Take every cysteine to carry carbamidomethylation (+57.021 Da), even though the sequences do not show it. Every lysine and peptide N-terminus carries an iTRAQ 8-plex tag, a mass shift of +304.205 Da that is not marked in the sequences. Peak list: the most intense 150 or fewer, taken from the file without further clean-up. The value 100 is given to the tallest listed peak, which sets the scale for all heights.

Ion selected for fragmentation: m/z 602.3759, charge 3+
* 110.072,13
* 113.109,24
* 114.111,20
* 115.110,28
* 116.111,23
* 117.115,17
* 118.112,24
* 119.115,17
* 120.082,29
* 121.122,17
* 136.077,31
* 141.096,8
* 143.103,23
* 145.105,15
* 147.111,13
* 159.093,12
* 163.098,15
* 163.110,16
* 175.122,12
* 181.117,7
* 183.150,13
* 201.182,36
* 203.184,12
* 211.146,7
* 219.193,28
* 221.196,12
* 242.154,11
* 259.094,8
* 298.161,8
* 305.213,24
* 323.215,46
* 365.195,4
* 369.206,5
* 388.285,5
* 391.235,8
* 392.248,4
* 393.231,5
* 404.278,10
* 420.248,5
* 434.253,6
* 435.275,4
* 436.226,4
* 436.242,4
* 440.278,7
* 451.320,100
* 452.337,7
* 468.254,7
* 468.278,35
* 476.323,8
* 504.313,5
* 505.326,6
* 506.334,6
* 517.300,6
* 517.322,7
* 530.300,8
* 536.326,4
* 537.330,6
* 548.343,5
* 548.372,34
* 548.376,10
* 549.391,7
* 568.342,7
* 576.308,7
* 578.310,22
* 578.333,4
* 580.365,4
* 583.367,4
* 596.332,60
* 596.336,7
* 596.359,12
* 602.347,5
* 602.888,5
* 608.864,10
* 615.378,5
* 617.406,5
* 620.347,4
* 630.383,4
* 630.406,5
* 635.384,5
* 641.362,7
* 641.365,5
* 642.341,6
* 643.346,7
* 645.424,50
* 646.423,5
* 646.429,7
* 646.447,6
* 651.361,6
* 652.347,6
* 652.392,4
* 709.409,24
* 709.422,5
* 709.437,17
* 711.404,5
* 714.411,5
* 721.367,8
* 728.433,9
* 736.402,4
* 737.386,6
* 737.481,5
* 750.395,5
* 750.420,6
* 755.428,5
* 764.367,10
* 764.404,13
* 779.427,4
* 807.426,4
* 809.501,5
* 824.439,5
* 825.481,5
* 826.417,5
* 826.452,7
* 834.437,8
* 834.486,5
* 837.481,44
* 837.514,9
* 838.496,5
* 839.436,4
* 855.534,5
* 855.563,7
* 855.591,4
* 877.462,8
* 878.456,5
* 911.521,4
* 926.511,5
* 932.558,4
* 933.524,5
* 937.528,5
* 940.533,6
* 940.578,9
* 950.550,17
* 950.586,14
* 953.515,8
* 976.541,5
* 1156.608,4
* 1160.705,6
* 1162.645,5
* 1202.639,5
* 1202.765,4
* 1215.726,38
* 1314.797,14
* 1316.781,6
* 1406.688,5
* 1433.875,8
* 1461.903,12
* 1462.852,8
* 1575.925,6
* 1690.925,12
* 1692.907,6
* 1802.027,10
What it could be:
  YQIQIPLPPK	0.99
PTMs: only the fixed ones
Formula: C72[13C]14H141N19[15N]2O20
Monoisotopic mass: 1804.1072 Da
Error: -0.7 ppm
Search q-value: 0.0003
Measured neutral mass: 1804.106 Da
Matched peaks: 113.109: reporter | 114.111: reporter | 115.110: reporter | 116.111: reporter | 117.115: reporter | 118.112: reporter | 119.115: reporter | 121.122: reporter | 136.077: imm Y | 305.213: whole tag | 323.215: y3²⁺ | 440.278: a1 | 451.320: y1 | 468.278: b1 | 548.372: y2 | 568.342: a2 | 578.333: b2-H2O | 596.336: b2 | 645.424: y3 | 646.423: y3 iso1 | 646.429: y3 iso1 | 709.422: b3 | 837.481: b4 | 855.563: y5 | 932.558: b5-H2O | 1160.705: b7

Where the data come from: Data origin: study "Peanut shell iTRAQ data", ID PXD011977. Origin (species): Arachis hypogaea. iTRAQ-labelled peptides pooled, fractionated by high-pH (pH 9.8) reversed-phase HPLC on a Prominence system, fractions analysed on a TripleTOF 5600. Sample conditions: run type: fraction series; material: shell; extract: high-pH reversed-phase peptide fraction; itraq channels: mixed treatment conditions. Proteolysis was carried out with trypsin. Acquired on TripleTOF 5600.